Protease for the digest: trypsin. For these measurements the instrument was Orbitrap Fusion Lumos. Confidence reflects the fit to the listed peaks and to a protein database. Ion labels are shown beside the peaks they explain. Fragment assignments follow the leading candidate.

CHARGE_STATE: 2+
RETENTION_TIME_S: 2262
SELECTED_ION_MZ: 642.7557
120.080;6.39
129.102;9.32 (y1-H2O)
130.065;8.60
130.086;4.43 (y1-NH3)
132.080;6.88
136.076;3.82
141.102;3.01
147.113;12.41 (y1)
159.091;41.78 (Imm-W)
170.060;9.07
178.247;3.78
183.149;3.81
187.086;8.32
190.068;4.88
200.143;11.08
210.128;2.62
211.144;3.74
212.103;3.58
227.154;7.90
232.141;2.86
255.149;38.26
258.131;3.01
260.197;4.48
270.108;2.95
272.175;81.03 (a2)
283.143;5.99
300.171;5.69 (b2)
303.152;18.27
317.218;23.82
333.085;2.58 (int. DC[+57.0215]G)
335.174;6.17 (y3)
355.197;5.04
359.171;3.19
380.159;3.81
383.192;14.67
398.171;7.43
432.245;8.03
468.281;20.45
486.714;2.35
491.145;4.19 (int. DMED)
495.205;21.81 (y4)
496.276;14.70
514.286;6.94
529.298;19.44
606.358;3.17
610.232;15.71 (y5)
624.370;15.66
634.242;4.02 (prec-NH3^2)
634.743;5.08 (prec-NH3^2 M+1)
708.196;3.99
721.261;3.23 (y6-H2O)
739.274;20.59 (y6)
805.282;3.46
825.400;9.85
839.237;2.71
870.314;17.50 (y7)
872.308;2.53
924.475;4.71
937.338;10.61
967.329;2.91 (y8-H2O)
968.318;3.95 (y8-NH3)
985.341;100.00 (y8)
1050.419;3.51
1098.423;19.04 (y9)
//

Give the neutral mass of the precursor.
By the relation M = (m/z − 1.00728) × 2, M is 1283.497 Da.

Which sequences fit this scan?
{"WIDMEDC[+57.0215]GMK": "99%"}